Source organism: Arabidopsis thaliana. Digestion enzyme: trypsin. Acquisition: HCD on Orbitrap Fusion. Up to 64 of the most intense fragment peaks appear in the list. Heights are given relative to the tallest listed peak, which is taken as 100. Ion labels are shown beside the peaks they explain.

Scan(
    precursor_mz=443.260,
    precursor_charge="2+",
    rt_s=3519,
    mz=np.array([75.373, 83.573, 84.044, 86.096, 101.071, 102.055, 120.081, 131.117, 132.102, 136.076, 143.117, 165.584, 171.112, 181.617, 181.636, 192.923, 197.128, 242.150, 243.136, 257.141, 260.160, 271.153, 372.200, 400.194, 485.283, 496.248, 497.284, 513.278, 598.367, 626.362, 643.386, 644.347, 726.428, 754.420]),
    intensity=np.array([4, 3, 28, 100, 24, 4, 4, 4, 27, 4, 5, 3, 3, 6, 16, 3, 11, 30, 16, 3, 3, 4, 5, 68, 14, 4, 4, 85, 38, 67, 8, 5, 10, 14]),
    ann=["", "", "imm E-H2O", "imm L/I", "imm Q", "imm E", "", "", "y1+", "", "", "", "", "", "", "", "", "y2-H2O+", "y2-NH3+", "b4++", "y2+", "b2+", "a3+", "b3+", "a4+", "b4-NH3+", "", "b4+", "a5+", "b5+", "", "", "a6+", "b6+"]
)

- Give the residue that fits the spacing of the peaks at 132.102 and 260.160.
  The observed gap, 128.058, agrees with the residue mass of glutamine (Q), 128.059.

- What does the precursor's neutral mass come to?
  Result 884.505 Da; calc: (m/z − 1.00728) × 2.

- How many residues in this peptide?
  7 residues.

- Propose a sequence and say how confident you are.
  RNEILQL
Certainty: fairly high

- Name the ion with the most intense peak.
  mz=86.096; ion=imm L/I; description=the immonium ion of leucine or isoleucine